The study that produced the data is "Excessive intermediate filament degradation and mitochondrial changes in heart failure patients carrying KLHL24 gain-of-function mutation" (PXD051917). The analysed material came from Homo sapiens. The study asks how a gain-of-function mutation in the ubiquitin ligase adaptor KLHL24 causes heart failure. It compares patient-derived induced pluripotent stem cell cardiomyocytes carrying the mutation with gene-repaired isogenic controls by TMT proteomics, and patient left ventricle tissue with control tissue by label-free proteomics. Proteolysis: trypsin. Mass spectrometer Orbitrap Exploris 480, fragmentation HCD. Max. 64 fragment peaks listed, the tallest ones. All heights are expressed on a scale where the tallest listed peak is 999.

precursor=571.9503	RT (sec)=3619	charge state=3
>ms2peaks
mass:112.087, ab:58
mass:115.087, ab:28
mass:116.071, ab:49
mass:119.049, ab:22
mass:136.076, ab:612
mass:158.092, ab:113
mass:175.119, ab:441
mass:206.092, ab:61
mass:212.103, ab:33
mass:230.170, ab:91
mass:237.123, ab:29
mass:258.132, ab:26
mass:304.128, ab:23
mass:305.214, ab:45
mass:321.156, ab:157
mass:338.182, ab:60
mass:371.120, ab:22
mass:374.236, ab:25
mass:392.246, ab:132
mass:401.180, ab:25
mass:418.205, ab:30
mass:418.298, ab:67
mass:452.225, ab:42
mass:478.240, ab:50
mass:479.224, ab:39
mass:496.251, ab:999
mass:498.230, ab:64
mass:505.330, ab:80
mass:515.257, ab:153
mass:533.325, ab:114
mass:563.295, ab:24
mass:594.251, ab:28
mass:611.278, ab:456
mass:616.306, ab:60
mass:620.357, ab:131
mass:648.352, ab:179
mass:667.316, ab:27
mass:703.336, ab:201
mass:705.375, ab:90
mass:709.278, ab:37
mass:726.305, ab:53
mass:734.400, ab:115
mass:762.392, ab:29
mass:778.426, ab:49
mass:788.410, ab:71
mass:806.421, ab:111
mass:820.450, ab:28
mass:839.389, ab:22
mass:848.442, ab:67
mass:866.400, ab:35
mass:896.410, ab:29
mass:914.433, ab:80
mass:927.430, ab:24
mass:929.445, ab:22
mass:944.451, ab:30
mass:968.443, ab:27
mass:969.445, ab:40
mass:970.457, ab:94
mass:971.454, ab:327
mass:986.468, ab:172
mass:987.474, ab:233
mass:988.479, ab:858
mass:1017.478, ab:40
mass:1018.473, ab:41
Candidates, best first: {"(tmtpro)-SLDNNYSTPNER": "firm"}
PTMs: a TMTpro tag on the N-terminus
Explained intensity: 32%
Bonds covered: 10 of 11
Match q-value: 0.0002
Organism: Homo sapiens
Measured neutral mass: 1712.829 Da
What each peak is: 175.119 [y1], 418.205 [y3], 515.257 [y4], 258.132 [y4++], 616.306 [y5], 703.336 [y6], 866.400 [y7], 392.246 [b1], 505.330 [b2], 620.357 [b3], 734.400 [b4], 848.442 [b5], 158.092 [y1-NH3], 401.180 [y3-NH3], 498.230 [y4-NH3], 820.450 [a5], 112.087 [R-NH3 immonium], 136.076 [Y immonium], 305.214 [cleaved tag]
Apparently also in the isolation window: (tmtpro)-LDDGTYR, charge 2, m/z 572.30; its peaks: 338.182 [y2], 496.251 [y4], 533.325 [b2], 611.278 [y5], 648.352 [b3], 705.375 [b4], 726.305 [y6], 806.421 [b5]